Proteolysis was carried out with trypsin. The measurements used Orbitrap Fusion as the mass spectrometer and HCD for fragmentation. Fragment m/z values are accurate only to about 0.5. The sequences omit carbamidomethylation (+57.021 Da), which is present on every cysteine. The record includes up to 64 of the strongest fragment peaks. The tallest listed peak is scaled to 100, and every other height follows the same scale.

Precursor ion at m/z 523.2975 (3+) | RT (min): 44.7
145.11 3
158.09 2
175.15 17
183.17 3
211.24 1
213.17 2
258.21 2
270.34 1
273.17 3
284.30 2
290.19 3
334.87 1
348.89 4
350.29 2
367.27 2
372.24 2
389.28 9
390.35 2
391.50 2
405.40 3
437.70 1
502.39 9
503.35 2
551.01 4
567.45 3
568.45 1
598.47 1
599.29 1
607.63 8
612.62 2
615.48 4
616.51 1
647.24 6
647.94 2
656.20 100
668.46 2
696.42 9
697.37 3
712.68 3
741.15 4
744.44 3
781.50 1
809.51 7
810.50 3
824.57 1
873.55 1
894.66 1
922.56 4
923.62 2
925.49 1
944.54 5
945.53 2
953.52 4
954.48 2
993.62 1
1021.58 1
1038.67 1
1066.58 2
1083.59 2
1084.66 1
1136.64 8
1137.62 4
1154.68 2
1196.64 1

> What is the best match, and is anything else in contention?
SGLPLRAEELLVDR
Probability: 99%

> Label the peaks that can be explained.
- y1, 175.15
- y2, 290.19
- y3, 389.28
- y4, 502.39
- y5, 615.48
- y6, 744.44
- y8, 944.54
- y9++, 551.01
- y10++, 607.63
- y10+++, 405.40
- y11++, 656.20
- y12++, 712.68
- y13++, 741.15
- b2, 145.11
- b9, 953.52
- b10, 1066.58
- y2-NH3, 273.17
- y9-NH3, 1083.59
- y3 isotope, 390.35
- y4 isotope, 503.35
- y5 isotope, 616.51
- y8 isotope, 945.53
- b9 isotope, 954.48
- y9-NH3 isotope, 1084.66

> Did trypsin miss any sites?
1, namely after R6.

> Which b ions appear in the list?
b2, b9 and b10.

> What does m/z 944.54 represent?
At m/z 944.54 the ion is y8, which denotes the last 8 residues (AEELLVDR), charge 1+.